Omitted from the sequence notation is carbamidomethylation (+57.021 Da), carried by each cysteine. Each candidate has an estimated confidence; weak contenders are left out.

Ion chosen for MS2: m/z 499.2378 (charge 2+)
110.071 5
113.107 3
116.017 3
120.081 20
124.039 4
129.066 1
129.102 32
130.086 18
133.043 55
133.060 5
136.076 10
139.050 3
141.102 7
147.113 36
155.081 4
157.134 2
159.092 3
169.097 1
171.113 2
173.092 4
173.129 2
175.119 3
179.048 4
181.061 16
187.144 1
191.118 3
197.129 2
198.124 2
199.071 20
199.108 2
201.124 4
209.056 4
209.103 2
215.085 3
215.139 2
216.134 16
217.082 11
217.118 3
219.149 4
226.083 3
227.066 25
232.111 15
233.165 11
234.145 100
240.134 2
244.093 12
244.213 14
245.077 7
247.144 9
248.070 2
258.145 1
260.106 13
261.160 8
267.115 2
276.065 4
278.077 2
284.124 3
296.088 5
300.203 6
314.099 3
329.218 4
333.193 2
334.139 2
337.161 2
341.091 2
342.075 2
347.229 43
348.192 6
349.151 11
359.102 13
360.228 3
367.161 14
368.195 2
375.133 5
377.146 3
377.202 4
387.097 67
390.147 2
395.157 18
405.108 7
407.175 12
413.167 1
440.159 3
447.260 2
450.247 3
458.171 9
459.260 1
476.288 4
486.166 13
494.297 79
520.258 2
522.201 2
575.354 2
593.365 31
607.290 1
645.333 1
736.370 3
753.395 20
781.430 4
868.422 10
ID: EDCVFLSK
Match probability: 99%
Modifications: only the fixed ones | Molecular formula: C43H68N10O15S | Calculated monoisotopic mass: 996.4586 Da | Cleavages seen: 7 of 7 | Taxon: Entamoeba histolytica | Measured neutral mass: 996.461 Da
What each peak is:
  120.081 immonium F
  129.102 y1-H2O+
  130.086 y1-NH3+
  133.043 immonium C(cam)
  147.113 y1+
  173.129 LS-CO internal
  201.124 LS internal
  216.134 y2-H2O+
  217.082 a2+
  217.118 y2-NH3+
  219.149 VF-CO internal
  227.066 b2-H2O+
  232.111 CV-CO internal
  233.165 FL-CO internal
  234.145 y2+
  245.077 b2+
  247.144 VF internal
  248.070 DC-CO internal
  260.106 CV internal
  261.160 FL internal
  276.065 DC internal
  329.218 y3-H2O+
  347.229 y3+
  348.192 FLS internal
  360.228 VFL internal
  368.195 y6-H2O++
  375.133 DCV internal
  377.202 y6++
  387.097 b3-H2O+
  405.108 b3+
  407.175 CVF internal
  447.260 VFLS internal
  476.288 y4-H2O+
  486.166 b4-H2O+
  494.297 y4+
  520.258 CVFL internal
  522.201 DCVF internal
  575.354 y5-H2O+
  593.365 y5+
  736.370 y6-NH3+
  753.395 y6+
  868.422 y7+

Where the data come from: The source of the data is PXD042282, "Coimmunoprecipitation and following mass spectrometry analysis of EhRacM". Organism of origin: Entamoeba histolytica HM-1:IMSS. The sample: strain: HM-1:IMSS; material: trophozoites; genotype: HA-EhRacM overexpression; treatment: DSP crosslinking; medium: BIS medium; extract: anti-HA co-immunoprecipitation eluate. Enzymatic digestion was performed using trypsin. The instrument used was Orbitrap Fusion Lumos.